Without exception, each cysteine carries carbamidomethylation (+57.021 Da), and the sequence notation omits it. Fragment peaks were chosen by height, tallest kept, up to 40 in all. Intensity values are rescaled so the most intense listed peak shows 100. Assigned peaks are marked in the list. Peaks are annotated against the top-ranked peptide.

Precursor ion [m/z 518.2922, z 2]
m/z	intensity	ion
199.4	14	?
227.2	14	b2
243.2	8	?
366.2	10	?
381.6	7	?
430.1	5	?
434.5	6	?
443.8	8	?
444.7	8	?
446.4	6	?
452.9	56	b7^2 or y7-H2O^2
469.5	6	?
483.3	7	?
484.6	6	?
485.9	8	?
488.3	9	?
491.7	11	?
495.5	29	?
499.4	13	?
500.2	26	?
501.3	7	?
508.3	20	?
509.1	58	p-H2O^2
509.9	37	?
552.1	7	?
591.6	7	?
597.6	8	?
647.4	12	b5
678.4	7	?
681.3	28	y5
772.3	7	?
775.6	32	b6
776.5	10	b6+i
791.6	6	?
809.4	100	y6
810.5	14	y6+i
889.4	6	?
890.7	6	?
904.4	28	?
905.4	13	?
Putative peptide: LLKEYQEL, confident, 99%
Elemental formula: C48H78N10O15 | Monoisotopic mass: 1034.5648 Da | Mass error: +4.9 ppm | Bonds covered: 4 of 7 | Neutral mass: 1034.570 Da | Termini: one end was not made by the enzyme | Order taken from the database: E4-Y5, E7-L8

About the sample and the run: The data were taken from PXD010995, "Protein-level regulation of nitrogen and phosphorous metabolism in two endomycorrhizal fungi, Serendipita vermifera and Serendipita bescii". organism=Serendipita vermifera MAFF 305830. The sample was digested using trypsin. Expect fragment mass errors of up to 0.5 m/z.